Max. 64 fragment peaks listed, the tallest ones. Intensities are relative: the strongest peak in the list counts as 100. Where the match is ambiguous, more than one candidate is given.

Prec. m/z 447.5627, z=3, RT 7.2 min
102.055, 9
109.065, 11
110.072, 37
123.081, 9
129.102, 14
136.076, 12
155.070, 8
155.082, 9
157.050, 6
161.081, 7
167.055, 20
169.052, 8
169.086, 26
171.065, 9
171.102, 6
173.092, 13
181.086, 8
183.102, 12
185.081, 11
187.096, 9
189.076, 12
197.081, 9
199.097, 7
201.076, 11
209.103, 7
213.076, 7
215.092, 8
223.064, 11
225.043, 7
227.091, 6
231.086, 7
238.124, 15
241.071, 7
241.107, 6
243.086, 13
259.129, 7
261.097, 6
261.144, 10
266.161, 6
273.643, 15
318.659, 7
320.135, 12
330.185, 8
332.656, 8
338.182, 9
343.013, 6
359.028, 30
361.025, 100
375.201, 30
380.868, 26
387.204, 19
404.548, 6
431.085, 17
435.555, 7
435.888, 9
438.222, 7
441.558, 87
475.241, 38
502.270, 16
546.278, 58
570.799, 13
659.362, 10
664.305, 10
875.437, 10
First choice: EAHKSEIAHRY (99%)
Modified residues: none | Chemical formula: C58H89N19O18 | Calculated monoisotopic mass: 1339.6633 Da | Taxon: Mus musculus | Observed mass: 1339.666 Da | Order taken from the database: S5-E6, R10-Y11
Peak annotations:
m/z 102.055: a1
m/z 110.072: H immonium
m/z 136.076: Y immonium
m/z 161.081: y2-NH3++
m/z 173.092: a2
m/z 209.103: internal AH
m/z 238.124: y3++
m/z 266.161: internal HK
m/z 273.643: y4++
m/z 320.135: b3-H2O
m/z 330.185: y5++
m/z 332.656: b6-H2O++
m/z 338.182: y2
m/z 380.868: y9+++
m/z 404.548: y10+++
m/z 438.222: y7++
m/z 441.558: prec-H2O+++
m/z 475.241: y3
m/z 502.270: y8++
m/z 546.278: y4
m/z 570.799: y9++
m/z 659.362: y5
m/z 664.305: b6-H2O
m/z 875.437: y7

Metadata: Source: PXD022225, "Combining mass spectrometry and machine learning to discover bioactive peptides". Species: Mus musculus. The sample: material: brain; strain: C57BL/KS; genotype: Lepr db/+; health: lean control; time: age 15 weeks. Measurement was carried out with no protease digestion. Fragment ions were generated by HCD.